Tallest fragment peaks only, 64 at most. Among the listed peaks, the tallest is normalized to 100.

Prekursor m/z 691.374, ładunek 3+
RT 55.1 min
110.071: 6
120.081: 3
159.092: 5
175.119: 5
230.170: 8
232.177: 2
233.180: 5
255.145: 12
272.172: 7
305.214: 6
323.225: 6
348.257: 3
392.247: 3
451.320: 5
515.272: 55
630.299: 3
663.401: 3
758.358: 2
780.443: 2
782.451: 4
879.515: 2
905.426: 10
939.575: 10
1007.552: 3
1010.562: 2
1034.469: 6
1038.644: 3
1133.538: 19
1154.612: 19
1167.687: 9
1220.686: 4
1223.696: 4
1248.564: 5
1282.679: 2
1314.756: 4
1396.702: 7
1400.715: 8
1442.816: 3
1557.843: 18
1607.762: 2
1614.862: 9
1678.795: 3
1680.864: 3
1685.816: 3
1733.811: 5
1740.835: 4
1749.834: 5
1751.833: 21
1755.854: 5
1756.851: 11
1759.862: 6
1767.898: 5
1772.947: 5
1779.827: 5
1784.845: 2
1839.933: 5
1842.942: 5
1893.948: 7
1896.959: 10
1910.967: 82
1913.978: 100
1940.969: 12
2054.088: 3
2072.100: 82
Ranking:
  [TMTpro]-SK[TMTpro]DVEFQDGWPR, 0.99
Monoisotopic mass: 2071.0984 Da | Matched intensity: 41% | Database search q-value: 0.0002 | Protein: Signal-induced proliferation-associated 1 like 3 (Sipa1l3, F1LYG2) | Residues: 140-151 | Species: Rattus norvegicus
Assignments: {"2072.10": "p", "515.27": "y4", "1133.54": "y9", "1557.84": "b8", "255.15": "y2-NH3", "939.58": "b3", "905.43": "y7", "1614.86": "b9", "1167.69": "b5", "272.17": "y2", "305.21": "cleaved tag", "1034.47": "y8", "159.09": "immonium W", "1248.56": "y10", "175.12": "y1", "1314.76": "b6", "120.08": "immonium F", "1442.82": "b7", "1038.64": "b4", "630.30": "y5", "1680.86": "y11", "392.25": "b1", "758.36": "y6"}

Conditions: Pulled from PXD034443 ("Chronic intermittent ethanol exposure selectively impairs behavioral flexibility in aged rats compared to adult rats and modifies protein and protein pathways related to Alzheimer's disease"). Organism: Rattus norvegicus. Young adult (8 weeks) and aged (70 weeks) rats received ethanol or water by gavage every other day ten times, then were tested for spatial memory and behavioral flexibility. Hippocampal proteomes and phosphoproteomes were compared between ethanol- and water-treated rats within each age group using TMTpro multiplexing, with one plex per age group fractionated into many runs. Sample conditions: material: hippocampus; time: aged (70 weeks old at start); tmt mix: ethanol gavage and water gavage rats; fraction: 1. The peptides result from digestion with trypsin. The experiment used Q Exactive HF as its mass spectrometer.